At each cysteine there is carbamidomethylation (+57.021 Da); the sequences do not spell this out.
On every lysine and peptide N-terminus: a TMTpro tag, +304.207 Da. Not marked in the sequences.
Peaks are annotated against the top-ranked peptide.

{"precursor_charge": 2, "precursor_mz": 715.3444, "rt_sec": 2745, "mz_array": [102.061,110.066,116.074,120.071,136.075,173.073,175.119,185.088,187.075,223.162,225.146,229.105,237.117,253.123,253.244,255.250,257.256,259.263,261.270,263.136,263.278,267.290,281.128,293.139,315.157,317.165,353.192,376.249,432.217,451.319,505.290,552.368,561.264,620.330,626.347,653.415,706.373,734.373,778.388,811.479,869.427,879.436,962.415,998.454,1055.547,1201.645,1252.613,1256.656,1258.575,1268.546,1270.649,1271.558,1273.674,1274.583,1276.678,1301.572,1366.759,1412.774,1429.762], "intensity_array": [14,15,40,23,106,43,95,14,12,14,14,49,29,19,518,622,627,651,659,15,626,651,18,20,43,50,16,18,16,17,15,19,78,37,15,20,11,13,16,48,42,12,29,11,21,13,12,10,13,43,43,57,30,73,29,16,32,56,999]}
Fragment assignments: imm(Y) 136.075, y1 175.119, y5 561.264, b6 869.427, y10 962.415, y4 432.217, b3 626.347
Best hit: YASAGDEAADR - very likely, 90%
Elemental formula: C53[13C]7H93N15[15N]2O23; Precursor mass error: -4.4 ppm; Matched intensity: 6%; Observed mass: 1428.674 Da; Order taken from the database: A2-S3, A4-D6, A8-D10

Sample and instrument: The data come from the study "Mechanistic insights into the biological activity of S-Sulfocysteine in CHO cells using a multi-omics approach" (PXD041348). The sample was obtained from Cricetulus griseus. Sample details: run type: fraction series; strain: CHO-K1 GS; material: cells; extract: tryptic peptides, high pH reversed-phase fraction; fraction: fraction 1. Digested with trypsin. The data come from timsTOF Pro.